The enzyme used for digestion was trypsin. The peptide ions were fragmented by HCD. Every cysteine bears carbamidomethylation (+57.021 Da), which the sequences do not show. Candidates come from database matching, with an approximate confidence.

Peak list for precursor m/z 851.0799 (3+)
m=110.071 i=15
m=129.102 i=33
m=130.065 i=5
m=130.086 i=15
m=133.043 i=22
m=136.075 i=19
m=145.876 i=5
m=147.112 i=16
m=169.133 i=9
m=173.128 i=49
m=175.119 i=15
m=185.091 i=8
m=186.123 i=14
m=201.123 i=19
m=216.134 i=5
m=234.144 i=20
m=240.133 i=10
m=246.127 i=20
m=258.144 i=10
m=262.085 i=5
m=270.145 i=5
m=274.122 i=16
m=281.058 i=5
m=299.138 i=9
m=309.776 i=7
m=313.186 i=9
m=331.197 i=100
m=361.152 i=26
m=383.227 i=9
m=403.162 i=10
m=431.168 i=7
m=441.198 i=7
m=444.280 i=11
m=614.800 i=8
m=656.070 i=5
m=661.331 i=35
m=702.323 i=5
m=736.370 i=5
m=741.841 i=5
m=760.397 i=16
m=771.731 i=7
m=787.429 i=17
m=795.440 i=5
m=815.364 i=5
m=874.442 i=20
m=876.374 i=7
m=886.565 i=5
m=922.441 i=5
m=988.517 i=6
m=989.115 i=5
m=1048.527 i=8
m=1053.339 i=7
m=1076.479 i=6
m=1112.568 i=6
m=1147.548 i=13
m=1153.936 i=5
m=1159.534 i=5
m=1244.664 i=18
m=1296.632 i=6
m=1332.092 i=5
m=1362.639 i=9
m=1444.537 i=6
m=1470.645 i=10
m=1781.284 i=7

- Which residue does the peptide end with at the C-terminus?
  The residue is lysine (K).

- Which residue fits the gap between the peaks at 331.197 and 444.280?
  Gap 113.083: leucine or isoleucine (L/I), residue mass 113.084.

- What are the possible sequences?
  TVCIEKN[+0.9840]ETLGGTCLNVGCIPSK [confident]

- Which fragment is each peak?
  129.102 y(1)-H2O
130.086 y(1)-NH3
133.043 imm C(cam)
147.112 y(1)
173.128 a(2)
185.091 PS internal
201.123 b(2)
216.134 y(2)-H2O
234.144 y(2)
240.133 EK-H2O internal
246.127 CI-CO internal
258.144 EK internal
262.085 TC internal
274.122 CI internal
313.186 y(3)-H2O
331.197 y(3)
361.152 b(3)
403.162 CIE internal
431.168 NVGC internal
444.280 y(4)
614.800 b(11)-H2O 2+
661.331 y(6)
760.397 y(7)
874.442 y(8)
1076.479 b(9)
1147.548 y(10)
1159.534 b(21) 2+
1362.639 y(13)

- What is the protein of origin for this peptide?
  Dihydrolipoyl dehydrogenase, mitochondrial (DLD, P09622), residues 67 to 89.

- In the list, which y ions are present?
  y1, y2, y3, y4, y6, y7, y8, y10 and y13.